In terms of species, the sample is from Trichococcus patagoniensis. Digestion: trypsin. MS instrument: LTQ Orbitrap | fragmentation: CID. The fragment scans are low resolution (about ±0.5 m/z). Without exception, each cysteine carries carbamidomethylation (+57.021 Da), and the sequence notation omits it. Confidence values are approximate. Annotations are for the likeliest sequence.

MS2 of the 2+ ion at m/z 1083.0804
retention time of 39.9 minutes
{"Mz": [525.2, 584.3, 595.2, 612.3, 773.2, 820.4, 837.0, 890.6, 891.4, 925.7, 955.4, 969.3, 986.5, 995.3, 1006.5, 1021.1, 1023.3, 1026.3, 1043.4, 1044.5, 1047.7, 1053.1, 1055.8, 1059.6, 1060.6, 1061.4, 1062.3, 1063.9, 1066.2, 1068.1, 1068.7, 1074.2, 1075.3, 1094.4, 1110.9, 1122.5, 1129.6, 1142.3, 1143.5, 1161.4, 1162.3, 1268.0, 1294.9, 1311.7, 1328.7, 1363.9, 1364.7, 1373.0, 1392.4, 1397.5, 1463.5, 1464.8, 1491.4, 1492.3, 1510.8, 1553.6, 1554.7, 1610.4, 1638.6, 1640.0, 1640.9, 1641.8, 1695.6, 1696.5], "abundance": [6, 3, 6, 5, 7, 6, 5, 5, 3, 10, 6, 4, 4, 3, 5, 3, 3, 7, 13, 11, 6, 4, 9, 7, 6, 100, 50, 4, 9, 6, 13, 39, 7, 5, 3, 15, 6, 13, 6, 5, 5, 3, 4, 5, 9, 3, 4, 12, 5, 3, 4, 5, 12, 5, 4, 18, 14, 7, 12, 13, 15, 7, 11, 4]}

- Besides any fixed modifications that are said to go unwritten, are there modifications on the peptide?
  Yes. Mods: cyclisation to pyroglutamate on the N-terminus.

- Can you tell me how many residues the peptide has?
  21 residues.

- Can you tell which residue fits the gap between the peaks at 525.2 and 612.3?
  Observed 87.1, residue mass 87.0, matched to serine (S).

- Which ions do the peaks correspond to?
  - prec-H2O^2, 1074.2
- y15, 1553.6
- y16, 1640.9
- b10, 1122.5
- y15 isotope, 1554.7
- y11, 1043.4
- y12, 1142.3
- b16, 1638.6
- b15, 1491.4
- b17, 1695.6
- y11 isotope, 1044.5
- y13, 1328.7
- y11-NH3, 1026.3
- y16 isotope, 1641.8
- y7, 773.2
- b5, 525.2
- y12 isotope, 1143.5
- y18^2, 955.4
- b6-NH3, 595.2
- b14, 1392.4
- b6, 612.3
- b9-NH3, 1006.5
- a10, 1094.4
- b11-NH3, 1162.3
- b11-H2O, 1161.4
- b15 isotope, 1492.3
- y10, 986.5
- b17 isotope, 1696.5
- y10-NH3, 969.3
- a6, 584.3
- a9, 995.3
- b9, 1023.3

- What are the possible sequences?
  - (pyro)-QGSIRSPQWVGGGVVFGPTPR - 99%

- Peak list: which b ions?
  b5, b6, b9, b10, b14, b15, b16 and b17.

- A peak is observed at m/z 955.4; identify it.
  The peak at m/z 955.4 comes from y18^2, that is, the last 18 residues (IRSPQWVGGGVVFGPTPR), charge 2+.

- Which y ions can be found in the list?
  y7, y10, y11, y12, y13, y15, y16 and y18.